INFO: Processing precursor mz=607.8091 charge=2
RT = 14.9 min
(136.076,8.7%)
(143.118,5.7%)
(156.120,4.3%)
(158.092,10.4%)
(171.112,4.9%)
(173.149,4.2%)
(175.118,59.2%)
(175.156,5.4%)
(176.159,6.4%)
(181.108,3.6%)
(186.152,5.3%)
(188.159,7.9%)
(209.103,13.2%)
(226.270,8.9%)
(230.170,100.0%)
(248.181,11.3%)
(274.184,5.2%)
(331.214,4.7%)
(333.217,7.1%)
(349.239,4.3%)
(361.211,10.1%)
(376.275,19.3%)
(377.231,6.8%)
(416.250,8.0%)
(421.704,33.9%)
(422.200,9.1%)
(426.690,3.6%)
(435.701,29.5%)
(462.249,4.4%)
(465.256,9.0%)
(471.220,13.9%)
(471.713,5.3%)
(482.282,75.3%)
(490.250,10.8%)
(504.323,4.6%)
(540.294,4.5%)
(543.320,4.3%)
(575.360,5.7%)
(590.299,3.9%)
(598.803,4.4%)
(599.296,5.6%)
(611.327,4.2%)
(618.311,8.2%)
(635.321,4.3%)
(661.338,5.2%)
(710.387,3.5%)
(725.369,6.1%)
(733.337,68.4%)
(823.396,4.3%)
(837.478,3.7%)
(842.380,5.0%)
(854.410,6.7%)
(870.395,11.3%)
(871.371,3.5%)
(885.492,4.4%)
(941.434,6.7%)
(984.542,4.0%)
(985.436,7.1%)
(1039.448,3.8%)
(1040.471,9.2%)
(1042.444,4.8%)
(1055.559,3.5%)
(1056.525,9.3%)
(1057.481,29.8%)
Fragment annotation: 175.12: y1 +R; 274.18: y2 +V; 482.28: y4 +HA; 725.37: y6 +QD; 854.41: y7 +E; 361.21: b1 +[+229.1629]-M; 490.25: b2 +E; 618.31: b3 +Q; 733.34: b4 +D; 870.40: b5 +H; 435.70: b5^2+; 941.43: b6 +A; 471.22: b6^2+; 158.09: y1-NH3; 465.26: y4-NH3; 333.22: a1; 598.80: precursor-H2O^2+; 599.30: precursor-NH3^2+; 143.12: int AV-CO; 171.11: int AV; 181.11: int HA-CO; 209.10: int HA; 230.17: tag ion
Interpretation: [+229.1629]-MEQDHAVR
Match confidence: near certain, 99%
Precursor error: -3.3 ppm
Matched intensity: 62%
Cleavages seen: 7 of 7
Protein: Serine/threonine-protein kinase 10 (STK10, O94804)
Organism: Homo sapiens
Neutral mass: 1213.604 Da
Residues whose order the peaks leave open: none

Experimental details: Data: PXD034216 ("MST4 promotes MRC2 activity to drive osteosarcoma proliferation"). Organism(s): Homo sapiens. Sample details: strain: SaOS-2; material: osteosarcoma cells; tmt mix: MST4 overexpression and empty vector control, three replicates each. The sample was digested using trypsin. The mass spectrometer used was Orbitrap Fusion, with HCD as the fragmentation method.